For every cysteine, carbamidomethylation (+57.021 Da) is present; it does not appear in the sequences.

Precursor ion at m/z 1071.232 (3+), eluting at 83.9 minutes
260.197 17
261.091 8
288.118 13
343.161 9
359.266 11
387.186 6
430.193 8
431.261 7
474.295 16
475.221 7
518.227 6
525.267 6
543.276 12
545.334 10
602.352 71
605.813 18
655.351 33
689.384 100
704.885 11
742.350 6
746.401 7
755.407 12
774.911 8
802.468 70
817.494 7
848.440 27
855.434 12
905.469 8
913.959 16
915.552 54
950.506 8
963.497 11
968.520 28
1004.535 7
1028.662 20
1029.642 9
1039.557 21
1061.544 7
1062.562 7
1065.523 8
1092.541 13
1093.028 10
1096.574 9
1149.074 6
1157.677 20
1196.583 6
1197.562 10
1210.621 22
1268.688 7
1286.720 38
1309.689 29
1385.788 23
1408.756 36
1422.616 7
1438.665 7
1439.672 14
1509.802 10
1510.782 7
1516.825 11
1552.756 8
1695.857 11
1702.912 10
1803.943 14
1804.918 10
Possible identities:
- AAYPTHTIIAGNVVTGEMVEELILSGADVIK (high)
PTMs: none; Elemental formula: C143H235N35O46S; Calculated monoisotopic mass: 3210.6846 Da; Source protein: GMP reductase (PSYICH_LOCUS10874, A0A9P0GF75)
Fragment annotation:
689.384: y7
602.352: y6
802.468: y8
915.552: y9
1286.720: y12
1408.756: b14
655.351: b13 2+
1309.689: b13
968.520: b9
848.440: b17 2+
1385.788: y13
1210.621: b12
1039.557: b10
1157.677: y11
605.813: b12 2+
260.197: y2
913.959: b18 2+
474.295: y4
1803.943: y17
288.118: int. TGE
1092.541: b21 2+
855.434: b8
755.407: b15 2+
1695.857: b17
963.497: b19 2+
359.266: y3
704.885: b14 2+
1516.825: y14
545.334: y5
1509.802: b15
1096.574: b11
343.161: int. GADV
774.911: b16-H2O 2+
261.091: int. EM
950.506: b9-H2O
746.401: b15-H2O 2+
1149.074: b22 2+
742.350: b7
387.186: int. VTGE

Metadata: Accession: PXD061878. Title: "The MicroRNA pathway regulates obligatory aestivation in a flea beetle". Sample source (organism): Psylliodes chrysocephalus. Sample conditions: material: whole body, adult females (pool of 4). The digestion used trypsin. MS/MS on Q Exactive, fragmentation by HCD.